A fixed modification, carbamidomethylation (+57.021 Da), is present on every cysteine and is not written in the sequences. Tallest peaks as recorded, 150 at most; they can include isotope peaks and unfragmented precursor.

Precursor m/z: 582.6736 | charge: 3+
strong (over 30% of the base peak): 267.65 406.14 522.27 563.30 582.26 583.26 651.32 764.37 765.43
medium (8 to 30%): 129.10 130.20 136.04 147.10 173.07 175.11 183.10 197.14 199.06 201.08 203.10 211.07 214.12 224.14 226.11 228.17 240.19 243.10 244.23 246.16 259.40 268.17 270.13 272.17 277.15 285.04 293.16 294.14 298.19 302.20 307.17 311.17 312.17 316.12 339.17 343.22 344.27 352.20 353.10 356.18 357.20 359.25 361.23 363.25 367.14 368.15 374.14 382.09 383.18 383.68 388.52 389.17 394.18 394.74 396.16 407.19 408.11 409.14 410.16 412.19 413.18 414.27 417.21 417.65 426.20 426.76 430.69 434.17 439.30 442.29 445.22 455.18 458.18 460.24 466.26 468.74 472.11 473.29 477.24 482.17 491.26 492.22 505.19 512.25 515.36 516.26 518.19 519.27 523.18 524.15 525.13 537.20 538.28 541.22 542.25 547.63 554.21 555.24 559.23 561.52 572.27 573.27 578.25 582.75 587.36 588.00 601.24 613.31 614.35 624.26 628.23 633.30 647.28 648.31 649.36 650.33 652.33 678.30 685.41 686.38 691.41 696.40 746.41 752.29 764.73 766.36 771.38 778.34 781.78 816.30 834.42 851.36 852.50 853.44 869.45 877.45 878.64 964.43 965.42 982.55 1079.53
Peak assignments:
y1 +K 147.10
y2 +V 246.16
y3 +L 359.25
y4 +Y 522.27
y5 +E 651.32
y6 +L 764.37
y7 +L 877.45
y9 +DS 1079.53
b8 869.45
b9 +L 982.55
y1-H2O 129.10
y2-H2O 228.17
y6-H2O 746.41
b2-H2O 224.14
b3-H2O 352.20
b5-NH3 563.30
a2 214.12
y7(2+) or a4 439.30
imm. Y 136.04
y5 iso1 652.33
y7 iso1 878.64
First choice: QLKPISDSLLEYLVK (confident)
Mods: none; Chemical formula: C81H136N18O24; Mass error: +0.8 ppm; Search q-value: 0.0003; Protein match: Uncharacterized AAA domain-containing protein ycf46 (Tery_2214, Q112Y1); Protein's organism: Trichodesmium erythraeum; Order not fixed by the main ion series: Q1-S6, D7-S8

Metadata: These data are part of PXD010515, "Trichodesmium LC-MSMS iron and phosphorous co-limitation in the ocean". The sample material stems from Trichodesmium erythraeum IMS101. Sample conditions: strain: IMS101. The digesting enzyme was trypsin. Instrument of acquisition: Orbitrap Fusion. Fragment tolerance: 0.5 m/z.